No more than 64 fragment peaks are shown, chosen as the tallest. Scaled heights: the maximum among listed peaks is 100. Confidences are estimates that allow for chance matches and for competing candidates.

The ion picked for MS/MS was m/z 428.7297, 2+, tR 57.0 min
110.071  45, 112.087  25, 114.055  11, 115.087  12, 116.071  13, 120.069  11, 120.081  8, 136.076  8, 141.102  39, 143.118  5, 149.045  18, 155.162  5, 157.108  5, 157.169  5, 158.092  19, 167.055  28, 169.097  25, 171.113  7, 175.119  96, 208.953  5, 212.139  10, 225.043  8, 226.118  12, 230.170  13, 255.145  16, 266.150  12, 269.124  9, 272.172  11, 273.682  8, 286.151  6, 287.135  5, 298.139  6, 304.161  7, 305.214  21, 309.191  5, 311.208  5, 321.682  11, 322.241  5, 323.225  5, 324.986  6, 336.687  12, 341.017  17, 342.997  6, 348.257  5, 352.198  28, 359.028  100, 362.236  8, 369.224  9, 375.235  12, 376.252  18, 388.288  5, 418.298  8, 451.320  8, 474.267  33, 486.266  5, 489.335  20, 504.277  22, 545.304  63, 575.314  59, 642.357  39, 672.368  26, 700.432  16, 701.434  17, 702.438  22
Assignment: [+42.0106]-ATPAGLER, 99%
PTMs: acetylation on the N-terminus
Formula: C36H61N11O13
Calculated mass: 855.4450 Da
Precursor error: -0.2 ppm
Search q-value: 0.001
Peaks accounted for: 112.09: imm(R-NH3); 114.06: b1; 157.11: y1-H2O; 158.09: y1-NH3; 175.12: y1; 226.12: int. PAG; 286.15: y2-H2O; 287.14: y2-NH3; 304.16: y2; 321.68: y6++; 474.27: y4; 545.30: y5; 642.36: y6

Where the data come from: The sample is from Homo sapiens. Digestion: trypsin. The fragmentation method was HCD, and the measurements were made on Orbitrap Exploris 480.